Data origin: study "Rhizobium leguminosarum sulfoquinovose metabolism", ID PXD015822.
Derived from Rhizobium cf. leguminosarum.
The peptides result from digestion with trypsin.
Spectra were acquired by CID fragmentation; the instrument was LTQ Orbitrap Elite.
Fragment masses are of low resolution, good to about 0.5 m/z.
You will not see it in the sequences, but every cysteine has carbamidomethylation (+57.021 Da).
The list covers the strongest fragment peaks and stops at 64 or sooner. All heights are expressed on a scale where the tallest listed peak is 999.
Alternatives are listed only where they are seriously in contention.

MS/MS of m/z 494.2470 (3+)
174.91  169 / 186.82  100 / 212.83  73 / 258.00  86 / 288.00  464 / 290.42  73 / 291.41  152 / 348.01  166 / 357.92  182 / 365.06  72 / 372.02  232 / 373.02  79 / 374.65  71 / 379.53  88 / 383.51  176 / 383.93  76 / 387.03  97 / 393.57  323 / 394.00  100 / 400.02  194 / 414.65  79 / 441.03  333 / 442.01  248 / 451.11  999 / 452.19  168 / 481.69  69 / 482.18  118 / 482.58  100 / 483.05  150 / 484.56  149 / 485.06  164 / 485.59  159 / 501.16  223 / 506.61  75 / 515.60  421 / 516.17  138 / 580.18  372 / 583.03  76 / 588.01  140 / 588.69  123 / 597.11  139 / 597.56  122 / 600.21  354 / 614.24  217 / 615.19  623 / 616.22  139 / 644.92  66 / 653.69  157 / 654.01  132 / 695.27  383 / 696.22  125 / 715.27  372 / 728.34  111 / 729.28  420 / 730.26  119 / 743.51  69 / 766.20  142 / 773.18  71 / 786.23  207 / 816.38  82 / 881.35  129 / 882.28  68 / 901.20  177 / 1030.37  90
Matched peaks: 174.91 = y1 | 288.00 = y2 | 451.11 = y3 | 580.18 = y4 | 290.42 = y4^2 | 695.27 = y5 | 348.01 = y5^2 | 766.20 = y6 | 383.51 = y6^2 | 881.35 = y7 | 441.03 = y7^2 | 400.02 = b4 | 501.16 = b5 | 600.21 = b6 | 715.27 = b7 | 357.92 = b7^2 | 786.23 = b8 | 393.57 = b8^2 | 901.20 = b9 | 1030.37 = b10 | 515.60 = b10^2 | 597.11 = b11^2 | 653.69 = b12^2 | 374.65 = y6-H2O^2 | 481.69 = y8-H2O^2 | 483.05 = b5-H2O | 506.61 = b10-H2O^2 | 452.19 = y3 M+1 | 696.22 = y5 M+1 | 882.28 = y7 M+1
Candidates, best first:
  KGDVTVDADEYIR: almost certain, 99%
Precursor error: -0.9 ppm
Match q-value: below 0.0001
Stretches of unproven order: K1-V4